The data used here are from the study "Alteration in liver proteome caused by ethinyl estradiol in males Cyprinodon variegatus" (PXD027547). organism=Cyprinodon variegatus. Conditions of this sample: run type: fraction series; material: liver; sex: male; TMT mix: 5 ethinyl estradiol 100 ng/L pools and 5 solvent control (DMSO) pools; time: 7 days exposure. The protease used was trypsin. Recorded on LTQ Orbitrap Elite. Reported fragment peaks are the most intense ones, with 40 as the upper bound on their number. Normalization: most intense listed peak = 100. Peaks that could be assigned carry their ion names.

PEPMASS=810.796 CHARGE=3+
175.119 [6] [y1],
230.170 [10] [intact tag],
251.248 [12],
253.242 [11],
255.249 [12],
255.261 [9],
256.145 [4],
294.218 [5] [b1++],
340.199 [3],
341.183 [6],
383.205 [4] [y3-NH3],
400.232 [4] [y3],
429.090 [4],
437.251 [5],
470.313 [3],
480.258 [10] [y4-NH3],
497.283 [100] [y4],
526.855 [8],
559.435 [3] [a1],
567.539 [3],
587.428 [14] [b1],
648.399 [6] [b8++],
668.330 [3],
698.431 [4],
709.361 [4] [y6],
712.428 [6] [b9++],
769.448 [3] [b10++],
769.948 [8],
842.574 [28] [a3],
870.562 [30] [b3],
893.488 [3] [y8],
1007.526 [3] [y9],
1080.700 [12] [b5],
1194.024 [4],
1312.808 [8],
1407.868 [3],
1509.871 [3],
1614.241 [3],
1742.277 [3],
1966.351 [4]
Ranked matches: {"[TMT6plex]-K[TMT6plex]PWPITGGQNLAPDPPQR": 0.99}
PTMs: a TMT 6/10/11-plex tag on the N-terminus and a TMT 6/10/11-plex tag on K1; Formula: C105[13C]8H178N28[15N]2O29; Monoisotopic mass: 2429.3585 Da; Intensity explained: 67%; From protein: LLGL scribble cell polarity complex component 2 (A0A3Q2DP60); Species: Cyprinodon variegatus; Precursor neutral mass: 2429.366 Da